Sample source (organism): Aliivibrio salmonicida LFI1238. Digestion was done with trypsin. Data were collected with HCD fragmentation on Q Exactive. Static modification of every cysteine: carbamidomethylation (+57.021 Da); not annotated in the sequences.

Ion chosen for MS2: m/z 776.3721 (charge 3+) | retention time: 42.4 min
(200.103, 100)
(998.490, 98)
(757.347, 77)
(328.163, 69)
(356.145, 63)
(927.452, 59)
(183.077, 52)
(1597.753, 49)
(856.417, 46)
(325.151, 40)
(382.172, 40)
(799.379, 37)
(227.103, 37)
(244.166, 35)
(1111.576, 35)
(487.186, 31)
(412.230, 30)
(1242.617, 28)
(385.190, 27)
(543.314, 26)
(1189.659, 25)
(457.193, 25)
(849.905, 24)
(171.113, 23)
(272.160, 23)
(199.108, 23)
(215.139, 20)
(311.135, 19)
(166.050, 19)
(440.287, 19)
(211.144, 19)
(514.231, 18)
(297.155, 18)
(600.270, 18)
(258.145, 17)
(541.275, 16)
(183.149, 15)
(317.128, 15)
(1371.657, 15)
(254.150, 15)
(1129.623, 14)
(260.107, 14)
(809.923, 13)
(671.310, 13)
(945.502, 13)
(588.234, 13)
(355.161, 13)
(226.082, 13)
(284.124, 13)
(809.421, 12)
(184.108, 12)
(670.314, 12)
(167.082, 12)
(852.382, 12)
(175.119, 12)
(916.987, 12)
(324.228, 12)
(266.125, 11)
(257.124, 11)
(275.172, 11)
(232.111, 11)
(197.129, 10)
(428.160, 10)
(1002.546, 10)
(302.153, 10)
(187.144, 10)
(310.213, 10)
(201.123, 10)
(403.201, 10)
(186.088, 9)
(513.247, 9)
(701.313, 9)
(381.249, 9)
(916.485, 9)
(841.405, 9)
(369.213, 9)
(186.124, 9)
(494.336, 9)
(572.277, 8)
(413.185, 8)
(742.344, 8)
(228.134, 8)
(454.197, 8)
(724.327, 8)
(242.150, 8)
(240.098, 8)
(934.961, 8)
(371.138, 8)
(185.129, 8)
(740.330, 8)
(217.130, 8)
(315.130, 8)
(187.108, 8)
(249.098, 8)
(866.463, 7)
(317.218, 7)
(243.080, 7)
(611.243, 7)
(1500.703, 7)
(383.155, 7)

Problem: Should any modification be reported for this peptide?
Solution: None.

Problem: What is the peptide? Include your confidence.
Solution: AQQMGITPEEMIAAVSEEHQK 0.99

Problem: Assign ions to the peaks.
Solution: 171.113 = int(GI) | 183.077 = b2-NH3 | 185.129 = int(IA) | 187.108 = int(VS) | 187.144 = int(IT-CO) | 197.129 = int(IT-H2O) | 199.108 = int(TP) | 200.103 = b2 | 215.139 = int(IT) | 227.103 = int(PE) | 232.111 = int(QM-CO) | 242.150 = int(AAV) | 254.150 = int(GIT-H2O) | 257.124 = int(QQ) | 258.145 = y2-NH3 | 260.107 = int(QM) | 266.125 = int(HQ) | 272.160 = int(GIT) | 275.172 = y2 | 302.153 = int(MGI) | 311.135 = b3-NH3 | 317.128 = int(QMG) | 328.163 = b3 | 356.145 = int(PEE) | 369.213 = int(GITP) | 403.201 = int(MGIT) | 412.230 = y3 | 457.193 = int(TPEE) | 487.186 = int(PEEM) | 541.275 = y4 | 600.270 = int(PEEMI) | 670.314 = y5 | 671.310 = int(PEEMIA) | 742.344 = y13-NH3(2+) | 757.347 = y6 | 799.379 = y14(2+) | 849.905 = y15(2+) | 856.417 = y7 | 927.452 = y8 | 934.961 = y17(2+) | 998.490 = y9 | 1111.576 = y10 | 1242.617 = y11 | 1371.657 = y12 | 1500.703 = y13 | 1597.753 = y14

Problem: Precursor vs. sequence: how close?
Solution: Computed m/z 776.3717, giving +0.5 ppm error.

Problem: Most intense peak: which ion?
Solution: The m/z 200.103 peak is b2, meaning the first 2 residues (AQ), charge 1+.

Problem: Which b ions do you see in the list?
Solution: b2 and b3.

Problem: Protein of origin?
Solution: Methionine--tRNA ligase (metG, B6EIY5), residues 63 to 83.